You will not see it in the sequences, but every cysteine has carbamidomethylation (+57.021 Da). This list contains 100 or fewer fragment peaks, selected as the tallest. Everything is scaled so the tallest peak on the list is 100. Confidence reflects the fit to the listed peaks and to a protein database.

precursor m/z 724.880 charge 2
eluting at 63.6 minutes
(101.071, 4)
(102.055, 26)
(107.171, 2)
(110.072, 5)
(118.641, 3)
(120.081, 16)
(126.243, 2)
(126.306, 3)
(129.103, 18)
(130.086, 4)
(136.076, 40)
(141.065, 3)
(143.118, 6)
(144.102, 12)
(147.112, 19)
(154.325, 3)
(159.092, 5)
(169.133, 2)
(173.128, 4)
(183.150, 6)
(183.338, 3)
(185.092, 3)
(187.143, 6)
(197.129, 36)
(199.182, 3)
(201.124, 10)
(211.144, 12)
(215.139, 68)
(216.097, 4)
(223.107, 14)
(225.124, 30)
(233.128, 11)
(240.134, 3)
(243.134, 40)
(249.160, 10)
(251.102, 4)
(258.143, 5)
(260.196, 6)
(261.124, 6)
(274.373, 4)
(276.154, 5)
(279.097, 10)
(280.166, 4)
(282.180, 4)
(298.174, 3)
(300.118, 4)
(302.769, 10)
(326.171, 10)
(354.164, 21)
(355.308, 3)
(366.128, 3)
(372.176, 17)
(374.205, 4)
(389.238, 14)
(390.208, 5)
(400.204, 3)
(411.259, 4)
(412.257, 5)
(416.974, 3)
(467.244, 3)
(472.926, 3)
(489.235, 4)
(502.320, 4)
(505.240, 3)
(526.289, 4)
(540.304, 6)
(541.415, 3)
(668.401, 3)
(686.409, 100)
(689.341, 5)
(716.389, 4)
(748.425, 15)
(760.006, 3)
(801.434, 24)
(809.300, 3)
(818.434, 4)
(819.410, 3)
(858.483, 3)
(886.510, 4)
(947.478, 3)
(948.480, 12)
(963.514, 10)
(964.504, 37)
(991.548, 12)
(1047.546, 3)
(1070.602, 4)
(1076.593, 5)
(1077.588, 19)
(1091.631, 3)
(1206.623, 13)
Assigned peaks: y1 +K at 147.112; y2 +E at 276.154; y3 +L at 389.238; y4 +L at 502.320; y6 +PS at 686.409; y7 +D at 801.434; y8 +Y at 964.504; y9 +L at 1077.588; y10 +E at 1206.623; b2 +EL at 243.134; b3 +E at 372.176; y1-H2O at 129.103; y1-NH3 at 130.086; y2-H2O at 258.143; y6-H2O at 668.401; y8-NH3 at 947.478; b2-H2O at 225.124; b3-H2O at 354.164; b4-H2O at 467.244; a1 at 102.055; a2 at 215.139; internal SL-CO at 173.128; internal PS at 185.092; internal SL at 201.124; internal YD-CO at 251.102; internal YD at 279.097; internal PSL-H2O at 280.166; internal PSL at 298.174; internal DPS at 300.118; internal PSLL at 411.259; internal LYDP at 489.235; internal PSLLE at 540.304; imm. Y at 136.076
Candidates:
1. ELELYDPSLLEK (prob. 0.99)
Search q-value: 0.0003
Observed mass: 1447.745 Da
Order not shown by the fragments: E1-L2, P7-S8

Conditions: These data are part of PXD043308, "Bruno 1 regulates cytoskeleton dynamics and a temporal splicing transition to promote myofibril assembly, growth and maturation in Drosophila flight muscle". Sample source (organism): Drosophila melanogaster. Sample details: material: flight muscle. Digestion: trypsin. Measured on Q Exactive HF (HCD).